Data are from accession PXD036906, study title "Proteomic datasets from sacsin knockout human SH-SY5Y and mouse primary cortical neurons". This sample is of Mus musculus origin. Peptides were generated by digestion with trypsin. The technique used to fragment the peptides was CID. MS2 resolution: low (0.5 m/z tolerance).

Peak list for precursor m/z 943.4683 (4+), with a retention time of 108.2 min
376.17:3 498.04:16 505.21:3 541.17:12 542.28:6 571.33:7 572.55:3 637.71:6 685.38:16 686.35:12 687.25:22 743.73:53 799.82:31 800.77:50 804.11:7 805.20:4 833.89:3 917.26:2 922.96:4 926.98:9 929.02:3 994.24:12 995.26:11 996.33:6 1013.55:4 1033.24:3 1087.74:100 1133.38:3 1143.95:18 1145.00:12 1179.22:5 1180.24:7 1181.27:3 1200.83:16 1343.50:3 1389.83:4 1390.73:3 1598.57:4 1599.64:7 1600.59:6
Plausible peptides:
* [TMT6plex]-DPVPSGFSAGEVLIPLADEYDPMFPNDYEK[TMT6plex] | 0.90
Modifications: a TMT 6/10/11-plex tag on the N-terminus and a TMT 6/10/11-plex tag on K30; Calculated monoisotopic mass: 3769.8479 Da; Error: -1.0 ppm; Bond coverage: 9 of 29; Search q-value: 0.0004; Taxon: Mus musculus; Neutral mass: 3769.844 Da; Residues whose order the peaks leave open: D1-V3, P4-V12, P15-D21, P22-M23, P25-Y28
Matched peaks:
376.17 3 y1
498.04 16 y6++
505.21 3 y2
541.17 12 b3
542.28 6 b3 isotope
571.33 7 y7++
572.55 3 ?
637.71 6 ?
685.38 16 y9++
686.35 12 ?
687.25 22 b12++
743.73 53 b13++
799.82 31 b14++
800.77 50 ?
804.11 7 ?
805.20 4 ?
833.89 3 ?
917.26 2 ?
922.96 4 ?
926.98 9 ?
929.02 3 ?
994.24 12 y6
995.26 11 ?
996.33 6 ?
1013.55 4 ?
1033.24 3 ?
1087.74 100 ?
1133.38 3 ?
1143.95 18 y17++ or b20++
1145.00 12 ?
1179.22 5 ?
1180.24 7 ?
1181.27 3 ?
1200.83 16 ?
1343.50 3 ?
1389.83 4 ?
1390.73 3 ?
1598.57 4 ?
1599.64 7 ?
1600.59 6 ?